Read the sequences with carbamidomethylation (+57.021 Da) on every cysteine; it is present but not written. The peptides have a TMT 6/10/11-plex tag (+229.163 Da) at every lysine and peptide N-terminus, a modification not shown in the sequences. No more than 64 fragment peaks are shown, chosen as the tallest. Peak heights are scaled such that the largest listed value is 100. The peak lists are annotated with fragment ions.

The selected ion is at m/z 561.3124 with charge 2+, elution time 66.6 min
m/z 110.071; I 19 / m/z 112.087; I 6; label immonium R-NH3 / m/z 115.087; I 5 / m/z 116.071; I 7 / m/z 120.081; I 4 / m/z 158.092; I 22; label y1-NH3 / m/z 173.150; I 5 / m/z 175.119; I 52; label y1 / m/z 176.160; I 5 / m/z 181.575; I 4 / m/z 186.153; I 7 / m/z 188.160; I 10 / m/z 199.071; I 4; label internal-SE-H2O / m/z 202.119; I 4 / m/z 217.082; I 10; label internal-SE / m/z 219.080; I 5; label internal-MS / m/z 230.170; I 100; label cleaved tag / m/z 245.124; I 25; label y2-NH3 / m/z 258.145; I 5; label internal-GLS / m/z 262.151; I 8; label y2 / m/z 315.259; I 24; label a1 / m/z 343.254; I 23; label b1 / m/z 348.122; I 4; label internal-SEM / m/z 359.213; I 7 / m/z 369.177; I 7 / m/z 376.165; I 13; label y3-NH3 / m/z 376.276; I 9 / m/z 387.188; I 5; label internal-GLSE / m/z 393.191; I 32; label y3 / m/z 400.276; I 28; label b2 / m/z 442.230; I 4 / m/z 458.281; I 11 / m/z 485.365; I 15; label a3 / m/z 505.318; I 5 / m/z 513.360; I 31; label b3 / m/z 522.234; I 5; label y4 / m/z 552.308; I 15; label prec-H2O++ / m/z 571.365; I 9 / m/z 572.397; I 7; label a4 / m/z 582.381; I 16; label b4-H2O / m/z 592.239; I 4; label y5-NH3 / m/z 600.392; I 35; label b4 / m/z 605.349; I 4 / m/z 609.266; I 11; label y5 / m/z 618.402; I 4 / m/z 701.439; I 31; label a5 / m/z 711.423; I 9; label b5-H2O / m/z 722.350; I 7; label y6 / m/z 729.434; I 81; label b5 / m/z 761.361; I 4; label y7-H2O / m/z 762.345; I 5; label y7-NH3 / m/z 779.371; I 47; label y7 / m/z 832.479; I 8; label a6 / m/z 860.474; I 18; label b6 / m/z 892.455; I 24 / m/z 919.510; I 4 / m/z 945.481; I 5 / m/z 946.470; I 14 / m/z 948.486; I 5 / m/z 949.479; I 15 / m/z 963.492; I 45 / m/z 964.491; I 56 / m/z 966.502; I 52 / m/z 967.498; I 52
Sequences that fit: {"LGLSEMSR": "99%"}
Modified residues: only the fixed ones
Theoretical neutral mass: 1120.6113 Da
Precursor error: -1.0 ppm
Matched intensity: 64%
Bonds covered: 7 of 7
Protein's organism: Mus musculus
Measured neutral mass: 1120.610 Da

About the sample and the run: Organism(s): Mus musculus. Recorded for this sample: strain: C57BL/6J background; material: hippocampus; time: postnatal day 20; extract: total proteome (phospho-enrichment flow-through), high-pH reversed-phase fraction; tmt mix: 5 control and 5 Ndr1/2 double knockout hippocampi; fraction: high-pH fraction 4. Peptides were produced with trypsin as the protease. The instrument in this experiment was Orbitrap Eclipse; ions were fragmented by HCD.